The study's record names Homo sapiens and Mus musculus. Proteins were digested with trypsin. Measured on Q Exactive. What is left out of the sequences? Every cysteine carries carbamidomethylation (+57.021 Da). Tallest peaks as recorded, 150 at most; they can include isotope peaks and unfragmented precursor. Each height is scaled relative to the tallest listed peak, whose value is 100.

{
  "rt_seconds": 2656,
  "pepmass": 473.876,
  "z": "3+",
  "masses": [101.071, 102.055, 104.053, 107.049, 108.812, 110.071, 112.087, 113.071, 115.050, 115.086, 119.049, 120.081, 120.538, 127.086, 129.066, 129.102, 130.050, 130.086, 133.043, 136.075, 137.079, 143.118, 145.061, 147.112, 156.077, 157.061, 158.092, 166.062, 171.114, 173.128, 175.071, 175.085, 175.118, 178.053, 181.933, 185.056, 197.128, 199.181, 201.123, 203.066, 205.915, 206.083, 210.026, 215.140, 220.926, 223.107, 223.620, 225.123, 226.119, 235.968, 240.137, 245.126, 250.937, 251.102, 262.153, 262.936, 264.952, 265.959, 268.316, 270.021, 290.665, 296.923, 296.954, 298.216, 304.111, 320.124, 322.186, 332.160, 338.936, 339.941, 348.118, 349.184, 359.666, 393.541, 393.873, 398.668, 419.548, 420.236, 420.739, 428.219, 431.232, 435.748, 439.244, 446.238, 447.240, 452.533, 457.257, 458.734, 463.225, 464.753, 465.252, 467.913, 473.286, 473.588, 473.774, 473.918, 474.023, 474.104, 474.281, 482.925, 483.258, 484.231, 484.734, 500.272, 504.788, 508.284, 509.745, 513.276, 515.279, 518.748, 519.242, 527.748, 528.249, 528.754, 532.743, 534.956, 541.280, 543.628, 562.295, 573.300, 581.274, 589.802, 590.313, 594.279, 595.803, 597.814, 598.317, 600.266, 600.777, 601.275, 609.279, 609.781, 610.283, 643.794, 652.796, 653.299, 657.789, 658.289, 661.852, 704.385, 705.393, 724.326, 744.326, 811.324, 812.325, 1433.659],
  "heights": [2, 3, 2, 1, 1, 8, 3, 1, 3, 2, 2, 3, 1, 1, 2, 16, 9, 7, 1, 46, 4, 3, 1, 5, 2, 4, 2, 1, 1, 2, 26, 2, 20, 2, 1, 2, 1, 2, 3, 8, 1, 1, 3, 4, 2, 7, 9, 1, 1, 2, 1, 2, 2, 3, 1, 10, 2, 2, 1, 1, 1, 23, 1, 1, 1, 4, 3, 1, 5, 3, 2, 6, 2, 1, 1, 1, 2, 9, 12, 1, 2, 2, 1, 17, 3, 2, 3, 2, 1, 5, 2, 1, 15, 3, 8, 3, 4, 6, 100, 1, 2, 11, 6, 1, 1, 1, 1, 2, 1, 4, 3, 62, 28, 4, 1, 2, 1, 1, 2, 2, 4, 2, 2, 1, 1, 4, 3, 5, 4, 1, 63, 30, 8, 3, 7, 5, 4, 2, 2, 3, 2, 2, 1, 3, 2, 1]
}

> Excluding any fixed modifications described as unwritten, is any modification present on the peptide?
The answer is no.

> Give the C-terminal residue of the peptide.
Arginine, symbol R.

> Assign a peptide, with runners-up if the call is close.
DSYSSRDYPSSR 99%

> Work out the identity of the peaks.
609.279: y10 2+; 527.748: y9 2+; 136.075: immonium Y; 609.781: y10 2+ 13C; 528.249: y9 2+ 13C; 175.071: a2; 175.118: y1; 446.238: y4; 484.231: y8 2+; 223.620: y4 2+; 610.283: y10 2+ 13C2; 203.066: b2; 223.107: int(SY-CO); 652.796: y11 2+; 349.184: y3; 484.734: y8 2+ 13C; 653.299: y11 2+ 13C; 137.079: immonium Y 13C; 528.754: y9 2+ 13C2; 518.748: y9-H2O 2+; 643.794: y11-H2O 2+; 811.324: b7; 447.240: y4 13C; 519.242: y9-NH3 2+; 112.087: immonium R-NH3; 251.102: int(SY); 724.326: y6; 158.092: y1-NH3; 348.118: b3-H2O; 812.325: b7 13C; 185.056: b2-H2O; 245.126: y2-NH3; 332.160: y3-NH3; 428.219: y4-H2O; 262.153: y2

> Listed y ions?
y1, y2, y3, y4, y6, y8, y9, y10 and y11.